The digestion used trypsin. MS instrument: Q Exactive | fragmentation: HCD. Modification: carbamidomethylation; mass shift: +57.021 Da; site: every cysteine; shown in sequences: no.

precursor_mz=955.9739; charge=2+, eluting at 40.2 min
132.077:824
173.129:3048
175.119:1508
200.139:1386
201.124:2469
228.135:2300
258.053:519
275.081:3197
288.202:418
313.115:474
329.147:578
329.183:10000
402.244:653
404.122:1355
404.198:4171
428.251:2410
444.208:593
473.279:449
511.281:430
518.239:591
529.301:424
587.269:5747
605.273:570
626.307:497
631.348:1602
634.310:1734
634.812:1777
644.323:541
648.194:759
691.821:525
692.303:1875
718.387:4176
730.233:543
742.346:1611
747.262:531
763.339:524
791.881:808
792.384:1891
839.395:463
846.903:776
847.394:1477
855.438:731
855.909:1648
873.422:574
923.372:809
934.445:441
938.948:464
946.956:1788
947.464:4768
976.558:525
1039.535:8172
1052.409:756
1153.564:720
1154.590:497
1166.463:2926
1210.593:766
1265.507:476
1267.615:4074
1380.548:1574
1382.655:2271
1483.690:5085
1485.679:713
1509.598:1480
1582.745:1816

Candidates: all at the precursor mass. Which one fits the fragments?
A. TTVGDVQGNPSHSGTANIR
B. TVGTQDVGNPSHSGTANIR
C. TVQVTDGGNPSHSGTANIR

Choice C, TVQVTDGGNPSHSGTANIR.

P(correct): 0.99
Matched peaks:
- b3, 329.183
- y10, 1039.535
- y15, 1483.690
- precursor-17^2, 947.464
- y7, 718.387
- y13, 1267.615
- a2, 173.129
- b2, 201.124
- b4, 428.251
- int. VQ, 228.135
- y14, 1382.655
- y16, 1582.745
- precursor-18^2, 946.956
- y13^2 13C, 634.812
- y13^2, 634.310
- y17^2, 855.909
- y15^2, 742.346
- y6, 631.348
- y1, 175.119
- y17-17^2, 847.394
- int. VQ-28, 200.139
- y16^2, 791.881
- y17-18^2, 846.903
- y12, 1210.593
- y8, 855.438
- y11, 1153.564
- y3, 402.244
- int. QVTD, 444.208
- b6, 644.323
- y14^2, 691.821
- b6-18, 626.307
- y4, 473.279
- b5-18, 511.281
- b5, 529.301
- y2, 288.202